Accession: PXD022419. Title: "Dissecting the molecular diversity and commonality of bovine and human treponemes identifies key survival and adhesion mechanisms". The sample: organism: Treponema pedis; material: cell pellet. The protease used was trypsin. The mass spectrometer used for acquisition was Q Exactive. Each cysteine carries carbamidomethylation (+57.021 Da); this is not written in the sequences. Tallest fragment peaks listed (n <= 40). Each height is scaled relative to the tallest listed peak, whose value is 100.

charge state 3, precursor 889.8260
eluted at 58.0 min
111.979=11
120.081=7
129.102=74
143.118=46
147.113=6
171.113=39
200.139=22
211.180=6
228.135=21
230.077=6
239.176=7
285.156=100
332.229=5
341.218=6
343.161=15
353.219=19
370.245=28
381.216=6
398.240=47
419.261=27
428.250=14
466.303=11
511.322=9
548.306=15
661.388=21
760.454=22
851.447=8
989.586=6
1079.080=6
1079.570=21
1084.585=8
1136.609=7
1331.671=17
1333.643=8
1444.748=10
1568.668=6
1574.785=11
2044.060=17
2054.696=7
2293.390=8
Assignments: y1-H2O+ (129.102), a2+ (143.118), y1+ (147.113), b2+ (171.113), int. LN-CO (200.139), int. LN (228.135), int. ND (230.077), b3+ (285.156), y3+ (332.229), int. LNL (341.218), int. IND (343.161), a4+ (370.245), b4-NH3+ (381.216), b4+ (398.240), y4+ (419.261), int. GIKE (428.250), b5+ (511.322), y5+ (548.306), y6+ (661.388), y7+ (760.454), y15++ (851.447), y20++ (1079.080), y10-H2O+ (1084.585), y12+ (1331.671), y13+ (1444.748), y19+ (2044.060)
Plausible peptides: {"GLNLILGDGIKEINDDNIVLESGKK": 0.99}
Theoretical neutral mass: 2666.4491 Da
Error: +2.7 ppm
Explained intensity: 82%
Neutral mass: 2666.456 Da